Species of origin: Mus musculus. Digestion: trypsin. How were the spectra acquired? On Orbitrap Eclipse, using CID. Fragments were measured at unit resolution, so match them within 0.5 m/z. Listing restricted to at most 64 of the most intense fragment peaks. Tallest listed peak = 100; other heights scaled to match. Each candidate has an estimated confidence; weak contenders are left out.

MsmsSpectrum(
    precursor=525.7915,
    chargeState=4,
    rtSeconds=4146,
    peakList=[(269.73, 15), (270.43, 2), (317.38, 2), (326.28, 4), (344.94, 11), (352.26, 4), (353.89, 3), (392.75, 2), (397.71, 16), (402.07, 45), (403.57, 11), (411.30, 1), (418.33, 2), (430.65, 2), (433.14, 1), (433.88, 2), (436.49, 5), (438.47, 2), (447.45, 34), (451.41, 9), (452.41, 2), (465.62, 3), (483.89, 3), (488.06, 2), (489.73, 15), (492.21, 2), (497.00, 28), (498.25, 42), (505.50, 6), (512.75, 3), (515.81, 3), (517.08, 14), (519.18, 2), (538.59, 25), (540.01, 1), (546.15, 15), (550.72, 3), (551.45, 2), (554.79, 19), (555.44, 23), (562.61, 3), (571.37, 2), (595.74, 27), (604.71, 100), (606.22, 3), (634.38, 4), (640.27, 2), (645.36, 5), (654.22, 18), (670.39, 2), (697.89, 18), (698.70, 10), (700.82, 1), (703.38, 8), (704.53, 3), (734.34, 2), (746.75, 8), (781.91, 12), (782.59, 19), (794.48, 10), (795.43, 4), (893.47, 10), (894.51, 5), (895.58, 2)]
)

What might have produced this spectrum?
(+304.21)-LTDC(+57.02)VVMRDPASK(+304.21)
Est. probability: 99%

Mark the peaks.
451.41 y1; 538.59 y2; 269.73 y2 2+; 353.89 y4 2+; 554.79 y7 2+; 604.71 y8 2+; 403.57 y8 3+; 654.22 y9 2+; 418.33 b1; 634.38 b3; 794.48 b4; 893.47 b5; 447.45 b5 2+; 497.00 b6 2+; 562.61 b7 2+; 697.89 b9 2+; 781.91 b11 2+; 489.73 y6 2+ or y10 3+; 452.41 y1 isotope; 795.43 b4 isotope; 894.51 b5 isotope

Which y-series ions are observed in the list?
y1, y2, y4, y7, y8 and y9.

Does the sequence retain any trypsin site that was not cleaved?
Count: 1. Location: after R8.

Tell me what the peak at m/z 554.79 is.
The m/z 554.79 peak is y7 2+, meaning the last 7 residues (MRDPASK), charge 2+.

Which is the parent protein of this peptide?
Heterogeneous nuclear ribonucleoproteins A2/B1 (Hnrnpa2b1, O88569), residues 47 to 59.